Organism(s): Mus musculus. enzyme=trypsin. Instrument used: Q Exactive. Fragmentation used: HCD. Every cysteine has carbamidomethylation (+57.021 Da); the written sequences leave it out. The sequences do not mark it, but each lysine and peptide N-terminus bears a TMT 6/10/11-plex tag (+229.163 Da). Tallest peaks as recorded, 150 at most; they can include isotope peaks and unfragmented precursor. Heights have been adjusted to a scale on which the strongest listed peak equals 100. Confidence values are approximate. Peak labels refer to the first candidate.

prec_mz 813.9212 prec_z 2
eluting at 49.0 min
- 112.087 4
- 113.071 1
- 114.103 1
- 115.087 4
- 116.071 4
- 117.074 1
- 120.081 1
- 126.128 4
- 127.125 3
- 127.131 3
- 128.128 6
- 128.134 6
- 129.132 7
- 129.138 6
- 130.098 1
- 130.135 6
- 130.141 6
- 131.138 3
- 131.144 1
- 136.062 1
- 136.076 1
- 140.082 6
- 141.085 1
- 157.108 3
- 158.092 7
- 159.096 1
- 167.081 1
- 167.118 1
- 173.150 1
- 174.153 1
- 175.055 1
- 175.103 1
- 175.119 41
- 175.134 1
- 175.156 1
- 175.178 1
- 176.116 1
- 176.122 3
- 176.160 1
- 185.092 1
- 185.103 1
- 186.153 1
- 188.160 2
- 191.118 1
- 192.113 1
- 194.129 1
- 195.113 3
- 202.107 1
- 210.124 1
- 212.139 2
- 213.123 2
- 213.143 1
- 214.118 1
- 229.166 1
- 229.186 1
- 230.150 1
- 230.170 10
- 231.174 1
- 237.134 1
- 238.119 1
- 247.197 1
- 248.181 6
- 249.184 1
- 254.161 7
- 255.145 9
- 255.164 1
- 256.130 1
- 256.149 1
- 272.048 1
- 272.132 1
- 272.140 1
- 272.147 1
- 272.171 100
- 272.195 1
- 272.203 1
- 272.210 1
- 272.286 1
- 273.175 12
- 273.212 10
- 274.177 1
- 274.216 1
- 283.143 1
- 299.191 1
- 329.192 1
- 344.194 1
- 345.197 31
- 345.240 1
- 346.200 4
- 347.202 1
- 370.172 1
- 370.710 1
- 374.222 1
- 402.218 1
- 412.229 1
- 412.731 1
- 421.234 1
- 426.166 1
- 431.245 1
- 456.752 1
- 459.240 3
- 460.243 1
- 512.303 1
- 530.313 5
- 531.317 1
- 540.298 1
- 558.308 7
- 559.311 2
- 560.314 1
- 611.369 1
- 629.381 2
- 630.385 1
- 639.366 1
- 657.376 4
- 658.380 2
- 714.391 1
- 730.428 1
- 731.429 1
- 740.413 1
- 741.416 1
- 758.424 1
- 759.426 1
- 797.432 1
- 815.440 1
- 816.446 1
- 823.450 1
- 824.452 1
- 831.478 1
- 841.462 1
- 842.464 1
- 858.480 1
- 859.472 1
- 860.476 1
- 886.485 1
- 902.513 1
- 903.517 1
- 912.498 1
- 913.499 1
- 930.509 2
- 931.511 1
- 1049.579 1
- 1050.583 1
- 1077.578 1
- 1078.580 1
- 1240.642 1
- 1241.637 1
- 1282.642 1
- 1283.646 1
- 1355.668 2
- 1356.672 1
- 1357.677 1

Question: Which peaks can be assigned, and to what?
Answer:
| m/z | ion |
|---|---|
| 112.09 | immonium R-17 |
| 120.08 | immonium F |
| 126.13 | reporter ion |
| 127.13 | reporter ion |
| 127.13 | reporter ion |
| 128.13 | reporter ion |
| 128.13 | reporter ion |
| 129.13 | reporter ion |
| 129.14 | reporter ion |
| 130.14 | reporter ion |
| 130.14 | reporter ion |
| 131.14 | reporter ion |
| 131.14 | reporter ion |
| 136.08 | immonium Y |
| 157.11 | y1-18 |
| 158.09 | y1-17 |
| 159.10 | y1-17 13C |
| 175.12 | y1 |
| 214.12 | int. GGV |
| 230.17 | intact tag |
| 231.17 | intact tag 13C |
| 254.16 | y2-18 |
| 255.15 | y2-17 |
| 255.16 | y2-18 13C |
| 256.15 | y2-17 13C |
| 272.17 | y2 |
| 345.20 | b1 |
| 346.20 | b1 13C |
| 347.20 | b1 13C2 |
| 370.17 | y3-17 |
| 374.22 | a2 |
| 402.22 | b2 |
| 426.17 | int. FYD |
| 431.25 | a3 |
| 459.24 | b3 |
| 460.24 | b3 13C |
| 530.31 | a4 |
| 531.32 | a4 13C |
| 540.30 | b4-18 |
| 558.31 | b4 |
| 559.31 | b4 13C |
| 560.31 | b4 13C2 |
| 629.38 | a5 |
| 630.39 | a5 13C |
| 639.37 | b5-18 |
| 657.38 | b5 |
| 658.38 | b5 13C |
| 730.43 | a6 |
| 731.43 | a6 13C |
| 740.41 | b6-18 |
| 741.42 | b6-18 13C |
| 758.42 | b6 |
| 759.43 | b6 13C |
| 831.48 | a7 |
| 841.46 | b7-18 |
| 842.46 | b7-18 13C |
| 859.47 | b7 |
| 860.48 | b7 13C |
| 902.51 | a8 |
| 903.52 | a8 13C |
| 912.50 | b8-18 |
| 913.50 | b8-18 13C |
| 930.51 | b8 |
| 931.51 | b8 13C |
| 1049.58 | a9 |
| 1050.58 | a9 13C |
| 1077.58 | b9 |
| 1078.58 | b9 13C |
| 1240.64 | b10 |
| 1241.64 | b10 13C |
| 1282.64 | y12 |
| 1283.65 | y12 13C |
| 1355.67 | b11 |
| 1356.67 | b11 13C |
| 1357.68 | b11 13C2 |

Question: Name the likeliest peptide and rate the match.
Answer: N[Deamidated]GGVVTTAFYDPR
Conf.: 99%

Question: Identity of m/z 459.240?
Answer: Peak m/z 459.240 -> b3: the first 3 residues (NGG), charge 1+.

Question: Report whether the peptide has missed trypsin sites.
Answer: No.

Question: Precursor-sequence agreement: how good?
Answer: The computed m/z is 813.9199; the error is therefore +1.6 ppm.